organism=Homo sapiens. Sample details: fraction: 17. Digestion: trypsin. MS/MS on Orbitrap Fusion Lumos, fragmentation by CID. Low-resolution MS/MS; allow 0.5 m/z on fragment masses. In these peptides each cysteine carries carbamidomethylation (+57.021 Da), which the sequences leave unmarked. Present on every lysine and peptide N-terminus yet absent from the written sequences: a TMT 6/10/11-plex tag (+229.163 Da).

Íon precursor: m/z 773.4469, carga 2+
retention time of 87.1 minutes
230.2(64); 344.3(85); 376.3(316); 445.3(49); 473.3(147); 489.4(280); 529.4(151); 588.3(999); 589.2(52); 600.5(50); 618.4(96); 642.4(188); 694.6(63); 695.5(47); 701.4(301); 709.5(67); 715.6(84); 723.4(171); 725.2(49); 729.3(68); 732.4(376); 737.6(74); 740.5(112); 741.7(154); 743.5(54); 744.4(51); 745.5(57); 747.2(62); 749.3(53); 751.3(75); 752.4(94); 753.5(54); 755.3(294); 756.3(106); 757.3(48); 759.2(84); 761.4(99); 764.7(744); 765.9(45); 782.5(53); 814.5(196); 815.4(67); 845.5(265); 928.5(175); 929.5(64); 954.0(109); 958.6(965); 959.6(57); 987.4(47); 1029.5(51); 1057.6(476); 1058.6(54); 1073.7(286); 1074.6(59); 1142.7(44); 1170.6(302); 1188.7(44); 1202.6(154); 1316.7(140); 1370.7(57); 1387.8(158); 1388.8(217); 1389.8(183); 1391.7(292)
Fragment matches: 376.3 (y1) | 489.4 (y2) | 618.4 (y3) | 732.4 (y4) | 845.5 (y5) | 958.6 (y6) | 1073.7 (y7) | 1202.6 (y8) | 344.3 (b1) | 473.3 (b2) | 588.3 (b3) | 701.4 (b4) | 814.5 (b5) | 928.5 (b6) | 1057.6 (b7) | 1170.6 (b8) | 600.5 (y3-H2O) | 445.3 (a2) | 1029.5 (a7) | 1142.7 (a8) | 764.7 (p-H2O 2+) | 589.2 (b3 13C) | 815.4 (b5 13C) | 929.5 (b6 13C) | 959.6 (y6 13C) | 1058.6 (b7 13C) | 1074.6 (y7 13C)
Top hit: NEDLLNEIK
How sure: almost certain
Modifications: only the fixed ones
Formula: C62[13C]8H118N14[15N]2O22
Theoretical neutral mass: 1544.8816 Da
Precursor error: -1.5 ppm
Share of listed intensity explained: 64%
Backbone bonds with an ion: 8 of 8
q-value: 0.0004
Taxon: Homo sapiens
Measured neutral mass: 1544.879 Da